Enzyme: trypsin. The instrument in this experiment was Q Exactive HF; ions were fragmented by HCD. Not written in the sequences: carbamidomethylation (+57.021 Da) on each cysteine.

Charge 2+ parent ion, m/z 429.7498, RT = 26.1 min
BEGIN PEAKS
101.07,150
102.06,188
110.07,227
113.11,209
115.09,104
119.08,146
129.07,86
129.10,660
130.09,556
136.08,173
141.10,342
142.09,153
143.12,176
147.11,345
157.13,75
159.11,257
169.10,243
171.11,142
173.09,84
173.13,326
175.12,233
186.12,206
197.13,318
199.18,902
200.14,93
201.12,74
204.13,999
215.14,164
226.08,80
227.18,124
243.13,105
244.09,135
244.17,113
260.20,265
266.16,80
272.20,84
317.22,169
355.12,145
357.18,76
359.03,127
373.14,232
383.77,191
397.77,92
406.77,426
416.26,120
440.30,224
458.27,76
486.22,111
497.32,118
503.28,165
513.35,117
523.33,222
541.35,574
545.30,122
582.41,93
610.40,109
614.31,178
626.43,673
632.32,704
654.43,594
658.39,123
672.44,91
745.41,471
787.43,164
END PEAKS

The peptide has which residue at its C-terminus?
Lysine, symbol K.

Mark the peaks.
a2 199.18, y5 632.32, y1-H2O 129.10, y1-NH3 130.09, y6 745.41, y1 147.11, y2 260.20, internal ENE 373.14, immonium E 102.06, y5-H2O 614.31, y4 503.28, internal ENE-H2O 355.12, b2 227.18, internal IENE 486.22, internal IEN 357.18

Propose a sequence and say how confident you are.
1. IIENELK | 0.98